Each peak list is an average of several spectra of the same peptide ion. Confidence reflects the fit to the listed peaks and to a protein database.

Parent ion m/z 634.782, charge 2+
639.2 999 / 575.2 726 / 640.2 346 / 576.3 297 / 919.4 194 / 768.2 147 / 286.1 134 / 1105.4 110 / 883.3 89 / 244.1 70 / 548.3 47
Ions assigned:
- 286.1: b3
- 639.2: y5
- 640.2: y5 M+1
- 768.2: y6
What it could be:
1. VGETNEPGM[+15.9949]YR	90%
Modifications: oxidation on M9
Molecular formula: C52H81N15O20S
Stretches of unproven order: V1-E3, T4-N5, P7-R11

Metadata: The analysed material came from Zea mays. Fragmentation used: HCD. MS2 resolution: low (0.5 m/z tolerance).